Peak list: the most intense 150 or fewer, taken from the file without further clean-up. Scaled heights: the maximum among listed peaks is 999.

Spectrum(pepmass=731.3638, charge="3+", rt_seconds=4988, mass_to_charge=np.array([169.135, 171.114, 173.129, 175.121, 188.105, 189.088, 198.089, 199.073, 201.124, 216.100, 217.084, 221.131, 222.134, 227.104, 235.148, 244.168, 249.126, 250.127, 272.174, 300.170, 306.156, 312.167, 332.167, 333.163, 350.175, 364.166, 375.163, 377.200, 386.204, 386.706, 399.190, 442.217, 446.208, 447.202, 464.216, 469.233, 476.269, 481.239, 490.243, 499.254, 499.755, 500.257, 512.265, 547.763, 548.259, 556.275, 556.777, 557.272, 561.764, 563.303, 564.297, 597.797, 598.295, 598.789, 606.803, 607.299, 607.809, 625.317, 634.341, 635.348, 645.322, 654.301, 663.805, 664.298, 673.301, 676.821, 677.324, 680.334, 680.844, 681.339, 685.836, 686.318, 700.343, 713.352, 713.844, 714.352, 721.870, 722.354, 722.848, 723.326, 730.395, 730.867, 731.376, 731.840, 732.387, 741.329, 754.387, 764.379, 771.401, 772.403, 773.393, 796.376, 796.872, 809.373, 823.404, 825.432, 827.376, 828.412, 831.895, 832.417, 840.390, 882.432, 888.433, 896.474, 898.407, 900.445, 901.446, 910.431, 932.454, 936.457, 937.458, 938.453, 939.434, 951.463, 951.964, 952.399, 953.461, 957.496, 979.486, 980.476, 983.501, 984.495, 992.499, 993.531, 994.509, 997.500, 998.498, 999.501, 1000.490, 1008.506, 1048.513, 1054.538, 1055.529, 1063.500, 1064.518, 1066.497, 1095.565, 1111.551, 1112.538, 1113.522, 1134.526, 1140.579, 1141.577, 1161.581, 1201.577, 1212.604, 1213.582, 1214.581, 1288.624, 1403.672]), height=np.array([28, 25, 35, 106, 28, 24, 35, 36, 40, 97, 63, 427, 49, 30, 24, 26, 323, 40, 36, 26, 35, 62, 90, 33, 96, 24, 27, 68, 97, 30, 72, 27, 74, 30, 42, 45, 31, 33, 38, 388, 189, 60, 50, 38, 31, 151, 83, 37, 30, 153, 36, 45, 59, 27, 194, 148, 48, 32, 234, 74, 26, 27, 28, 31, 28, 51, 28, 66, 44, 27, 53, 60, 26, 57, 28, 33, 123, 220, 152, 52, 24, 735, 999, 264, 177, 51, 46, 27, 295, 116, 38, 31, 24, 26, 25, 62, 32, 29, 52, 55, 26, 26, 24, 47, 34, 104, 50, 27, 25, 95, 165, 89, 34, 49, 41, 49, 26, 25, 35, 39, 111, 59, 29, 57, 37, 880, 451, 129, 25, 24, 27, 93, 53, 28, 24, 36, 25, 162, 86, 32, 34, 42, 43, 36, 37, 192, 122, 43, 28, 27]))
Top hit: DTLSIASTDSFASAAELAEHR, probability 90%
PTMs: none; Chemical formula: C92H146N26O36; Monoisotopic mass: 2191.0393 Da; Intensity explained: 11%; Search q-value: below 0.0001; Protein match: Mitoguardin 1 (MIGA1, Q8NAN2); Protein positions: 317-337; Species: Homo sapiens; Precursor neutral mass: 2191.070 Da; Residues the ladder does not order: D1-T2, L3-S4, S7-T8, S10-F11, E16-L17, A18-H20
Peak identities:
ion	m/z
y_1	175.12
y_4	512.27
y_6	754.39
y_7	825.43
y_8	896.47
y_9	983.50
y_10	1054.54
y_12	1288.62
y_13	1403.67
y_15++	796.38
y_16++	831.90
y_17++	888.43
b_2	217.08
y_19-H2O++	979.49
b_2-H2O	199.07
b_4-H2O	399.19
b_8-H2O	771.40
b_20-H2O++	1000.49
a_2	189.09
b_8-H2O iso1	772.40
y_15++ iso1	796.87
Apparently also in the isolation window: GFFIC[+57.0215]DQPYEPVSPYSC[+57.0215]K (3+), giving y_5 654.30, y_6 741.33, y_8 937.46, y_9 1066.50

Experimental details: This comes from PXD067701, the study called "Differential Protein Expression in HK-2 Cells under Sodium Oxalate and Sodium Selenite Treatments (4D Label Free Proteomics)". The sample material stems from Homo sapiens. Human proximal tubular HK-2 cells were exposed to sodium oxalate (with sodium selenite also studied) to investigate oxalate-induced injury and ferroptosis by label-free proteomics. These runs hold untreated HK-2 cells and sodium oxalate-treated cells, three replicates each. Sample details: strain: HK-2; material: cells. The digest was prepared with trypsin. Fragmentation by HCD; spectra measured on Q Exactive.